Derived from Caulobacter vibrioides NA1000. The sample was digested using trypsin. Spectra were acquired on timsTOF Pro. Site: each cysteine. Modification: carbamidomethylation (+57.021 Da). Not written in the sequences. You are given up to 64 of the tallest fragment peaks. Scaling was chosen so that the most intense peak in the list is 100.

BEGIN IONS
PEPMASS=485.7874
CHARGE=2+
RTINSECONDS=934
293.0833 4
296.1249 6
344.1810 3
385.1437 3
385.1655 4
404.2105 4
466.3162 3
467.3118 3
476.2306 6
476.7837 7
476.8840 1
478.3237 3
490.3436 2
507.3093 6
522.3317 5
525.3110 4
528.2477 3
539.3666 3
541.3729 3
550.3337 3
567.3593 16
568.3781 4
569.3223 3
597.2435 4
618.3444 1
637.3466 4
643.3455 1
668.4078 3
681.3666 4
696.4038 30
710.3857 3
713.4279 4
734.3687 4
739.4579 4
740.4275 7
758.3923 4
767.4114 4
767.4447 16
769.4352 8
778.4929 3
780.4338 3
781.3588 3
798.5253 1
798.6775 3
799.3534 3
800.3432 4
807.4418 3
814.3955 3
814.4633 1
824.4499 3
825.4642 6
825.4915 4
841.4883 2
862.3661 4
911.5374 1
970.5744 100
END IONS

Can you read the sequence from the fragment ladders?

The 2+ precursor ion, m/z 485.7874, has neutral mass 969.560 Da.

Stepping through the y ions from the C-terminus, beginning from water plus a proton (19.018):
y(n) 404.2105: +385.1927 = an unresolved gap
y(n) 618.3444: +214.1339 = tentatively L/I + T, order unknown
y(n) 814.4633: +196.1189 = tentatively P + V, order unknown
The whole peptide (MH+) lies 156.10 above the last y ion, matching R

For the b series, read from the N-terminus and start from a proton (1.007):
b(n) 466.3162: +465.3089 = an unresolved gap
b(n) 567.3593: +101.0431 = T
b(n) 696.4038: +129.0445 = E
b(n) 767.4447: +71.0409 = A
b(n) 824.4499: +57.0052 = G
Subtract the last b ion from the whole peptide (MH+, less water): 128.11 = K

Joining the ladders at b 466.3162 and y 618.3444: 113.09 = L/I

Combined: R[196.1189]LTEAGK. These steps give only the mass of each gap. I and L are not distinguished.

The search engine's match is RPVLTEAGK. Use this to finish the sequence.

- PV: calculated 196.121, observed 196.1189
Total: 969.561 Da calculated, 969.560 Da from the precursor.

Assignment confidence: 99%
Fragment annotation:
- 344.1810: internal LTE
- 404.2105: y4
- 466.3162: b4
- 476.7837: precursor-18^2
- 539.3666: a5
- 550.3337: b5-17
- 567.3593: b5
- 618.3444: y6
- 668.4078: a6
- 696.4038: b6
- 767.4447: b7
- 807.4418: b8-17
- 814.4633: y8
- 824.4499: b8